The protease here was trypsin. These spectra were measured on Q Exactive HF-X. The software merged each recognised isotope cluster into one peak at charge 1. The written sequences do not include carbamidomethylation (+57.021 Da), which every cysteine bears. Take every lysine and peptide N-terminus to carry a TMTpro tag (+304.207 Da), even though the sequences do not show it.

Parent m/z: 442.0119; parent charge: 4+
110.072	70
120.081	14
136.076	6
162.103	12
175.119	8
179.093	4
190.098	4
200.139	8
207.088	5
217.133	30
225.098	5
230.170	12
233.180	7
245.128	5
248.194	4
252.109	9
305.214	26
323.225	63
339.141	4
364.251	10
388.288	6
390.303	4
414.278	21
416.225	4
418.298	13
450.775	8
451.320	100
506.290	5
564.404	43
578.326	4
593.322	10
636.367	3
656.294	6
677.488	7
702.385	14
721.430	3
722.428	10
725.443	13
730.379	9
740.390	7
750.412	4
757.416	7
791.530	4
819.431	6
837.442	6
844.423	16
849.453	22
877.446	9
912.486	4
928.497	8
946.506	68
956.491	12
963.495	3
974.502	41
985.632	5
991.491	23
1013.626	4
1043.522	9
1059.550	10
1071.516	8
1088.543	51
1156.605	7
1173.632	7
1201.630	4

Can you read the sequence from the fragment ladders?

A precursor at m/z 442.0119 with charge 4+ means a neutral mass of 1764.018 Da.

y ladder (C-terminus first), start = water + proton (19.018):
y1 451.320: +432.302 = K(+304.21)
y2 564.404: +113.084 = L/I
y3 677.488: +113.084 = L/I
y4 791.530: +114.042 = N
What is left from the last y ion to MH+: 973.50 = an unassigned stretch

b ladder from the N-terminus, baseline proton = 1.007:
b? 636.367: +635.360 = an unassigned stretch
b? 750.412: +114.045 = N
b? 837.442: +87.030 = S
b? 974.502: +137.060 = H
b? 1088.543: +114.041 = N
b? 1201.630: +113.087 = L/I
From the final b ion to the whole peptide (MH+ minus water): 545.39 = possibly K(+304.21) + L/I

That gives <gap 635.360>NSHNLLK; these steps do not settle the rest. Each L may be isoleucine.

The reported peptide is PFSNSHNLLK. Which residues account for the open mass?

[TMTpro]-PFS weighs 635.360, for the gap of 635.360.
The peptide's calculated mass is 1764.018 Da.

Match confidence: 99%
Annotation:
m/z 451.32: y1
m/z 564.40: y2
m/z 677.49: y3
m/z 791.53: y4
m/z 636.37: b3
m/z 750.41: b4
m/z 837.44: b5
m/z 974.50: b6
m/z 1088.54: b7
m/z 1201.63: b8
m/z 819.43: b5-H2O
m/z 956.49: b6-H2O
m/z 1071.52: b7-NH3
m/z 946.51: a6
m/z 1173.63: a8
m/z 207.09: int SH-H2O
m/z 225.10: int SH
m/z 252.11: int HN
m/z 339.14: int NSH
m/z 110.07: H immonium
m/z 120.08: F immonium
m/z 305.21: whole tag